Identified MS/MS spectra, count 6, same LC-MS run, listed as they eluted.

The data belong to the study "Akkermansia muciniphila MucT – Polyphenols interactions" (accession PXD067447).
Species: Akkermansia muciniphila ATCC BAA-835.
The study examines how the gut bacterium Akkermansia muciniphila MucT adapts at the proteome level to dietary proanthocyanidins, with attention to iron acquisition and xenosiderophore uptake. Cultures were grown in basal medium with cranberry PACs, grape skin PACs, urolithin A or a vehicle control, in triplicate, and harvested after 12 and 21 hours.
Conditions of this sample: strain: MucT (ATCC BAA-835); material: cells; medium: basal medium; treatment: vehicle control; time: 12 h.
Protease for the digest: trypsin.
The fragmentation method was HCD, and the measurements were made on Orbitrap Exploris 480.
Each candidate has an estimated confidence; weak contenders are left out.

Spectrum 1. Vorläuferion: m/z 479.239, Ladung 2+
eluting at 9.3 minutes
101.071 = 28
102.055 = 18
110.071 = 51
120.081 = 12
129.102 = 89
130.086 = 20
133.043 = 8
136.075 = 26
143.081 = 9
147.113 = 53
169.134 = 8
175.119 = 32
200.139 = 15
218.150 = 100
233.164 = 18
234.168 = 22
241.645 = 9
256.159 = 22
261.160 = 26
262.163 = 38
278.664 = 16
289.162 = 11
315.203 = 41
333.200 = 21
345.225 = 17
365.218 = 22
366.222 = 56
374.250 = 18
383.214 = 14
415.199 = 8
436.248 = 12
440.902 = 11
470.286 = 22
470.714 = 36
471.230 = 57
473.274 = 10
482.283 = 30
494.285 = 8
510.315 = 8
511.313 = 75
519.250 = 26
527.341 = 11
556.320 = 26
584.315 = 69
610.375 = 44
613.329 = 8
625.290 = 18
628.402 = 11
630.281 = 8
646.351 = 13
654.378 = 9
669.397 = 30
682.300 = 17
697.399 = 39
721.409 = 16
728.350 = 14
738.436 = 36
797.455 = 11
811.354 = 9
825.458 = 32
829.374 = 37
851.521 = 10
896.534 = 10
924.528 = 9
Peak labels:
* 101.071 = Q immonium
* 102.055 = E immonium
* 120.081 = F immonium
* 129.102 = y1-H2O
* 130.086 = y1-NH3
* 136.075 = Y immonium
* 147.113 = y1
* 682.300 = y5
* 811.354 = b6
* 829.374 = y6
Plausible peptides:
#1 KFDEYQK 90%
Molecular formula: C44H64N10O14 | Calculated monoisotopic mass: 956.4603 Da | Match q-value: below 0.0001 | Protein match: Redoxin domain protein (Amuc_0260, B2UMF4) | Protein positions: 581-587
Likely co-fragmented peptide: GREQILQVHARK, 3+, precursor 478.95. Ions: y3 374.250, b4 471.230, y4 511.313, b5 584.315, y5 610.375, b6 697.399, y6 738.436, b7 825.458, y7 851.521, b8 924.528

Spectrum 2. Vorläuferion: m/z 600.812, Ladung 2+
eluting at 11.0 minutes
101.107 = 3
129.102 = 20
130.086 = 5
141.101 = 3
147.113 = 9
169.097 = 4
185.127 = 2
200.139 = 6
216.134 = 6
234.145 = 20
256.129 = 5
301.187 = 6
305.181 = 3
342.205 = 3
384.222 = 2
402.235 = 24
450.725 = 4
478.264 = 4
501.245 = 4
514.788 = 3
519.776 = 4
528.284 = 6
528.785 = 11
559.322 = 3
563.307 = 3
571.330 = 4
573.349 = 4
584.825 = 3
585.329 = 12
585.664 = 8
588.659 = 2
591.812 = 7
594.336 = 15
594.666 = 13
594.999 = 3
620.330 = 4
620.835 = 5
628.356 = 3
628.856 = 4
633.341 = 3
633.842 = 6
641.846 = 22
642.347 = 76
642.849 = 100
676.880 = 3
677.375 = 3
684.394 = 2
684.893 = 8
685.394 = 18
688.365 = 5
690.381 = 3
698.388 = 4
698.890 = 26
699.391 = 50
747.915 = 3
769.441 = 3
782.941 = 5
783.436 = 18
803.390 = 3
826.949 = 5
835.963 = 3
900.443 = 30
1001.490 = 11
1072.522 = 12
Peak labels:
* 101.107 = a1
* 200.139 = b2
* 301.187 = b3
* 450.725 = y8(2+)
* 501.245 = y9(2+)
* 559.322 = y5
* 591.812 = p-H2O(2+)
* 688.365 = y6
* 803.390 = y7
* 900.443 = y8
* 1001.490 = y9
* 1072.522 = y10
Plausible peptides:
#1 KATPDELEAAR 90%
Molecular formula: C50H85N15O19 | Calculated monoisotopic mass: 1199.6146 Da | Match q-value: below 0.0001 | Protein match: Uncharacterized protein (Amuc_1473, B2UL22) | Protein positions: 68-78

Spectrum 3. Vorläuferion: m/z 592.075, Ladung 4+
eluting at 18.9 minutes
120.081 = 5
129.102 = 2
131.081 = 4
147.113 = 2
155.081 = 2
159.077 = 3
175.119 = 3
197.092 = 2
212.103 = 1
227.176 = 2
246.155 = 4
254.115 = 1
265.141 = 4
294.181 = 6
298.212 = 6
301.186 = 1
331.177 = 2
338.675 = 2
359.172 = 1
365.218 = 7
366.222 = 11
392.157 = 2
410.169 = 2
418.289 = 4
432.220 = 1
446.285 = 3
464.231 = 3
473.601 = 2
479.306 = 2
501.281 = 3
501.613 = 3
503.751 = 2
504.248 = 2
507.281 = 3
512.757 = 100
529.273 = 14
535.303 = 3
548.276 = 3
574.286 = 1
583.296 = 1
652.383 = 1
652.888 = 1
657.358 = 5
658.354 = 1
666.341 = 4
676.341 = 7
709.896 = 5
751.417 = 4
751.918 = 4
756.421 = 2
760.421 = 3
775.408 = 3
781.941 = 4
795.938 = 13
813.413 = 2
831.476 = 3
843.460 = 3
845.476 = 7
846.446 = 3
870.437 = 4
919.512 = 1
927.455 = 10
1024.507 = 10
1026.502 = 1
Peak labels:
* 120.081 = F immonium
* 175.119 = y1
* 246.155 = y2
* 265.141 = y5(2+)
* 338.675 = y6(2+)
* 432.220 = y4
* 473.601 = b14(3+)
* 507.281 = b15(3+)
* 529.273 = y5
* 652.383 = b13(2+)
* 652.888 = b13(2+) isotope
* 676.341 = y6
* 709.896 = b14(2+)
* 751.417 = b15-H2O(2+)
* 751.918 = b15-H2O(2+) isotope
* 760.421 = b15(2+)
* 775.408 = y7
* 795.938 = b16(2+)
* 845.476 = b17(2+)
* 846.446 = y8
* 927.455 = y19-NH3(2+)
Plausible peptides:
#1 RLKPGARPLAGGEDTAVFPADAR 90%
Molecular formula: C103H169N33O31 | Calculated monoisotopic mass: 2364.2662 Da | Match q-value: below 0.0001 | Protein match: Phosphatidylserine decarboxylase-related (Amuc_1652, B2UM27) | Protein positions: 95-117
Likely co-fragmented peptide: SAPGGFMTMKR, 2+, precursor 591.79. Ions: b2 159.077, y4 535.303, y5 666.341, y6 813.413, y7 870.437, y9 1024.507

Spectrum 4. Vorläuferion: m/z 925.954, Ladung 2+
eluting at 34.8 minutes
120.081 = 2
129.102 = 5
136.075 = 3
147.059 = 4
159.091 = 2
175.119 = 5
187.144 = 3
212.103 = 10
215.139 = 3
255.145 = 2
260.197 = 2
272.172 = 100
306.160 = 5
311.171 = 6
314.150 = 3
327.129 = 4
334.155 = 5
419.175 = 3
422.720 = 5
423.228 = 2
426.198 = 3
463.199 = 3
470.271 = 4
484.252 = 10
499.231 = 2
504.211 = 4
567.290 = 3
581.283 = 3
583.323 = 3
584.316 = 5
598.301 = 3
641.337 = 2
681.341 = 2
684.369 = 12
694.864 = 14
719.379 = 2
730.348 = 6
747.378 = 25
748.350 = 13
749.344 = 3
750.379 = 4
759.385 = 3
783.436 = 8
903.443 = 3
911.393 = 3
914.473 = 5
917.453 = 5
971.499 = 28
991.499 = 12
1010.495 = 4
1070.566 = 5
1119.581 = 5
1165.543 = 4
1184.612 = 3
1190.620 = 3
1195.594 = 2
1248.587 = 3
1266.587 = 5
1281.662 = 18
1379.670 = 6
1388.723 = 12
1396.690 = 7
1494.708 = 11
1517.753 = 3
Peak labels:
* 120.081 = F immonium
* 129.102 = y1-H2O
* 159.091 = W immonium
* 260.197 = y2
* 306.160 = a2
* 334.155 = b2
* 463.199 = b3
* 694.864 = y13(2+)
* 750.379 = y14-H2O(2+)
* 759.385 = y14(2+)
* 917.453 = p-NH3(2+)
* 1119.581 = y10
* 1190.620 = y11
* 1388.723 = y13
* 1517.753 = y14
Plausible peptides:
#1 WFEPTAGSLEAMRDLK 90%
Molecular formula: C83H127N21O25S | Calculated monoisotopic mass: 1849.9033 Da | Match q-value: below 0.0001 | Protein match: Uncharacterized protein (Amuc_1473, B2UL22) | Protein positions: 287-302

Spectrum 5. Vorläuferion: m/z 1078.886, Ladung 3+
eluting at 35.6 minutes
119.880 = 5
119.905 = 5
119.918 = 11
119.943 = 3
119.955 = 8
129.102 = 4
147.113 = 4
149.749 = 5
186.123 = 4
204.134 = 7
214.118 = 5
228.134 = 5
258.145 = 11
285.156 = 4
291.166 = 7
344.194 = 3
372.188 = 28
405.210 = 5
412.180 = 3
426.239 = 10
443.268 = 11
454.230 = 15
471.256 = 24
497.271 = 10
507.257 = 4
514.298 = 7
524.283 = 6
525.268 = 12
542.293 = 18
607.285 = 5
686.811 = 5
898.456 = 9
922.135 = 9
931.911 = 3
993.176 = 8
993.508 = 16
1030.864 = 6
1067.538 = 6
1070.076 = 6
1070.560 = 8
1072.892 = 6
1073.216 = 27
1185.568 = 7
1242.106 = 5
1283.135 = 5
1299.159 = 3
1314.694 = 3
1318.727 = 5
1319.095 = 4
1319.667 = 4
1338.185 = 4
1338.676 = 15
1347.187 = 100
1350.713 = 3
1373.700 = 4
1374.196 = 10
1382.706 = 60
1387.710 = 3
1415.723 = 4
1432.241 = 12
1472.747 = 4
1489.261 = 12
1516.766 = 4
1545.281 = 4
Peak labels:
* 129.102 = y1-H2O
* 147.113 = y1
* 186.123 = y2-H2O
* 204.134 = y2
* 214.118 = int NV
* 228.134 = int LN
* 258.145 = b3
* 285.156 = int GLN
* 291.166 = y3
* 344.194 = a4
* 372.188 = b4
* 405.210 = y4
* 454.230 = b5-NH3
* 471.256 = b5
* 514.298 = a6
* 524.283 = b6-H2O
* 525.268 = b6-NH3
* 542.293 = b6
* 607.285 = y6
* 686.811 = y12(2+)
* 931.911 = y16(2+)
* 993.176 = y26(3+)
* 993.508 = y26(3+) isotope
* 1030.864 = y27(3+)
* 1072.892 = p-H2O(3+)
* 1073.216 = p-NH3(3+)
* 1185.568 = y20(2+)
* 1242.106 = y21(2+)
* 1314.694 = b23(2+)
* 1338.185 = y23-H2O(2+)
* 1338.676 = y23-NH3(2+)
* 1347.187 = y23(2+)
* 1373.700 = y24-H2O(2+)
* 1374.196 = y24-NH3(2+)
* 1382.706 = y24(2+)
* 1415.723 = b25(2+)
* 1432.241 = y25(2+)
* 1472.747 = b26(2+)
* 1489.261 = y26(2+)
Plausible peptides:
#1 SGLNVAPIITHRLPYTEFREGFEAMNSGK 90%
Molecular formula: C144H224N40O43S | Calculated monoisotopic mass: 3233.6292 Da | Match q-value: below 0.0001 | Protein match: L-threonine 3-dehydrogenase (tdh, B2UMC7) | Protein positions: 307-335

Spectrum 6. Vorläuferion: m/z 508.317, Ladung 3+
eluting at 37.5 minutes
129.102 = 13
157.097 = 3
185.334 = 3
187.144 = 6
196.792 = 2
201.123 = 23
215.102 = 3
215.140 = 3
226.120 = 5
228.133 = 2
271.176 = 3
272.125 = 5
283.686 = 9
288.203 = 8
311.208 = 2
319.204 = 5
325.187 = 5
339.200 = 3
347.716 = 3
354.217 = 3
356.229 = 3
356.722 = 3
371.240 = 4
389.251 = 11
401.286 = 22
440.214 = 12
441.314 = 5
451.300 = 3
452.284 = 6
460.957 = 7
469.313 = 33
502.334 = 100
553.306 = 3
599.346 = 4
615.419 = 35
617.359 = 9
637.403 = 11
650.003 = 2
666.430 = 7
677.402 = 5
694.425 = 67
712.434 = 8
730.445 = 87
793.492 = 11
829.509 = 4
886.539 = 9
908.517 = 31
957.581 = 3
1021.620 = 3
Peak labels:
* 129.102 = int GV-CO
* 157.097 = int GV
* 187.144 = int IT-CO
* 215.102 = int VD
* 215.140 = int IT
* 226.120 = int PAG
* 228.133 = int LN
* 271.176 = y2-NH3
* 272.125 = int GVD
* 283.686 = b5(2+)
* 288.203 = y2
* 319.204 = b6(2+)
* 325.187 = int NLP
* 339.200 = b3-NH3
* 347.716 = b7(2+)
* 356.229 = b3
* 356.722 = y6-H2O(2+)
* 371.240 = int TIR
* 401.286 = y3
* 440.214 = int PAGVD
* 451.300 = b4-H2O
* 452.284 = b4-NH3
* 469.313 = b4
* 502.334 = y4
* 615.419 = y5
* 637.403 = b6
* 666.430 = a7
* 677.402 = b7-NH3
* 694.425 = b7
* 712.434 = y6-H2O
* 730.445 = y6
* 793.492 = b8
* 829.509 = y7
* 886.539 = y8
* 908.517 = b9
* 957.581 = y9
Plausible peptides:
#1 KLNLPAGVDITIRI 99%
Molecular formula: C69H123N19O19 | Calculated monoisotopic mass: 1521.9243 Da | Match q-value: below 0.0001 | Protein match: Small ribosomal subunit protein uS10 (rpsJ, B2UMU1) | Protein positions: 89-102